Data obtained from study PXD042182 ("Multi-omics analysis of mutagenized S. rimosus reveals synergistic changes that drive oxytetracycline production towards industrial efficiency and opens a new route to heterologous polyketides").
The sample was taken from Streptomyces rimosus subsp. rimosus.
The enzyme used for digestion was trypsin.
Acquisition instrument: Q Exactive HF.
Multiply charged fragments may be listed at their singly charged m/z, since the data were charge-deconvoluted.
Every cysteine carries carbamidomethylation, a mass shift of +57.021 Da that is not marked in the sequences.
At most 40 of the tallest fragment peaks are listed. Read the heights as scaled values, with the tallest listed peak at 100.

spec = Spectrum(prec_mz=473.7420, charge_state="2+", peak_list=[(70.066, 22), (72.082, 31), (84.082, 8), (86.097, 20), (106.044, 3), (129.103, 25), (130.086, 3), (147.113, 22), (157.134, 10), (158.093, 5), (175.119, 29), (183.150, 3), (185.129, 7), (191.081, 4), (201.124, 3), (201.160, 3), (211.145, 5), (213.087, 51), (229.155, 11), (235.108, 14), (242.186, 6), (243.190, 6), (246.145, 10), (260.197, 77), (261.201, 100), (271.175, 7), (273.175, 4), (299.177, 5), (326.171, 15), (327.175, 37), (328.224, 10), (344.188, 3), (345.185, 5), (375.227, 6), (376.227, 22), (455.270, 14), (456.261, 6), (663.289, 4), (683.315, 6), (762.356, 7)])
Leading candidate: ALVNDQMR
Reliability: good
PTMs: none | Monoisotopic mass: 945.4702 Da | Matched intensity: 18% | Cleavages seen: 3 of 7 | Source protein: Short-chain type dehydrogenase/reductase (SRIMR7_34710, A0ABY3ZAJ3) | Protein positions: 203-210 | Organism: Streptomyces rimosus | Stretches of unproven order: A1-L2, N4-M7
Fragment assignments:
72.082,V immonium
86.097,L/I immonium
157.134,a2
158.093,y1-17
175.119,y1
185.129,b2
663.289,y5
762.356,y6